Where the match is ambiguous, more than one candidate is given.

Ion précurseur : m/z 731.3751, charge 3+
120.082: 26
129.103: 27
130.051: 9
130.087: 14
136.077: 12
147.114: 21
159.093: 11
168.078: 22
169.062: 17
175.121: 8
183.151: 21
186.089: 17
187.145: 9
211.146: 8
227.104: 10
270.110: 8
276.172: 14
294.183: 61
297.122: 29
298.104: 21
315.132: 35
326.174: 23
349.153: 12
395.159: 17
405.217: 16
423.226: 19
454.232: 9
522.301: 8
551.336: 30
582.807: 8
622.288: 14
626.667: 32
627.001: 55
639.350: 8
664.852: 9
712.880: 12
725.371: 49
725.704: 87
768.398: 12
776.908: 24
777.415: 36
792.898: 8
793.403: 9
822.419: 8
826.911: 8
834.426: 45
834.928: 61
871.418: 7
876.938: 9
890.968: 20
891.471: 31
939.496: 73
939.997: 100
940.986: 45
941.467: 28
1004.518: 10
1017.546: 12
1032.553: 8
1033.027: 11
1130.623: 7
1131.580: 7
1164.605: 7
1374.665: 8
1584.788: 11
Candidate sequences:
1) QGEPLDQFLWRKRDLYQ	fairly confident, 90%
Formula: C100H150N28O28
Theoretical neutral mass: 2191.1174 Da
Precursor mass error: -6.4 ppm
Explained intensity: 65%
Bond coverage: 10 of 16
Species: Homo sapiens
Residues whose order the peaks leave open: W10-D14, L15-Q17
Explained peaks:
423.23: y3
1164.61: y8
582.81: y8++
639.35: y9++
712.88: y10++
776.91: y11++
834.43: y12++
890.97: y13++
939.50: y14++
626.67: y14+++
1032.55: y16++
186.09: b2
315.13: b3
130.05: y1-NH3
768.40: y11-NH3++
168.08: b2-H2O
169.06: b2-NH3
297.12: b3-H2O
298.10: b3-NH3
395.16: b4-NH3
622.29: b6-H2O
876.94: b14-NH3++
725.37: precursor-H2O+++
725.70: precursor-NH3+++
120.08: immonium F
136.08: immonium Y
159.09: immonium W
627.00: y14+++ 13C
777.42: y11++ 13C
834.93: y12++ 13C
891.47: y13++ 13C
940.00: y14++ 13C

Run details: Species of origin: Homo sapiens. Tandem mass spectra were obtained by HCD.